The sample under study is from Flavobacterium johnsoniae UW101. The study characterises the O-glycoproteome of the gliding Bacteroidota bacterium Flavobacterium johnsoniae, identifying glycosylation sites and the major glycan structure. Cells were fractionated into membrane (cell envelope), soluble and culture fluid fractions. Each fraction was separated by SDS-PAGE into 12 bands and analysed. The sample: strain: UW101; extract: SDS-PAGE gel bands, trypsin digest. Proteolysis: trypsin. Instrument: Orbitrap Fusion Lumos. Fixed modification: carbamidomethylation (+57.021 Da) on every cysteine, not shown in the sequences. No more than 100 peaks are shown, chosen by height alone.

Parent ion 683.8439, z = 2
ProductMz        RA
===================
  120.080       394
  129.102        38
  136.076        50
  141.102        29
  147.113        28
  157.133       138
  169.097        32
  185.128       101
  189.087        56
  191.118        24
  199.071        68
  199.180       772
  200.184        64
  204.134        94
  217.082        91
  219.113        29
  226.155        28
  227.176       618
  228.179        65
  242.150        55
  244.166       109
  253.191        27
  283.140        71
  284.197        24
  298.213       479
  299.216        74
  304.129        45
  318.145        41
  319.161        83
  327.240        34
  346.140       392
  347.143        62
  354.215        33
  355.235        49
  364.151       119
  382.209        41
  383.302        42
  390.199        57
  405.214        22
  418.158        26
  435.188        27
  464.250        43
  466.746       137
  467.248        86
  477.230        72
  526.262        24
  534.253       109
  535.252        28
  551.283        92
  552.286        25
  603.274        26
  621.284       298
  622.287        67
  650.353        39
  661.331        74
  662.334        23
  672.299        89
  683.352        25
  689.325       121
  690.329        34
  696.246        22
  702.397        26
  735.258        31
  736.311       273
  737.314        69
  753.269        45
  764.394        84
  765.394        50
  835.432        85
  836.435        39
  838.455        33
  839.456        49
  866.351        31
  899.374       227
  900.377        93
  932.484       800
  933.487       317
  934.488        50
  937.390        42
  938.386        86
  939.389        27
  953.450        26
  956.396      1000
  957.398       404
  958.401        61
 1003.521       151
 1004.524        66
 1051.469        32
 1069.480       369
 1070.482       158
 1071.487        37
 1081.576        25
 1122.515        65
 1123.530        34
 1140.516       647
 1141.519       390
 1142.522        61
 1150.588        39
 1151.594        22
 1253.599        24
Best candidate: LIALGYDSGSADGK - confident
PTMs: none
Chemical formula: C59H95N15O22
Error: -3.2 ppm
Labelled peaks: 956.396 is y10 | 199.180 is a2 | 1140.516 is y12 | 227.176 is b2 | 298.213 is b3 | 957.398 is y10 M+1 | 1141.519 is y12 M+1 | 1069.480 is y11 | 621.284 is y7 | 736.311 is y8 | 899.374 is y9 | 1070.482 is y11 M+1 | 157.133 is internal IA-CO | 534.253 is y6 | 185.128 is internal IA | 204.134 is y2 | 900.377 is y9 M+1 | 938.386 is y10-H2O | 319.161 is y3 | 299.216 is b3 M+1 | 477.230 is y5 | 737.314 is y8 M+1 | 622.287 is y7 M+1 | 228.179 is b2 M+1 | 1122.515 is y12-H2O | 200.184 is a2 M+1 | 958.401 is y10 M+2 | 1142.522 is y12 M+2 | 390.199 is y4 | 242.150 is internal ALG | 136.076 is imm Y | 355.235 is internal IALG | 129.102 is y1-H2O | 1071.487 is y11 M+2 | 1051.469 is y11-H2O | 535.252 is y6 M+1 | 147.113 is y1 | 939.389 is y10-H2O M+1 | 603.274 is y7-H2O | 1253.599 is y13 | 405.214 is internal ALGY
Likely interfering peptide: DTFAPANVSGYPK, 2+, precursor 683.83. Ions: 217.082 is b2 | 244.166 is y2 | 364.151 is b3 | 435.188 is b4 | 464.250 is y4 | 551.283 is y5 | 650.353 is y6 | 764.394 is y7 | 835.432 is y8 | 932.484 is y9 | 1003.521 is y10 | 1150.588 is y11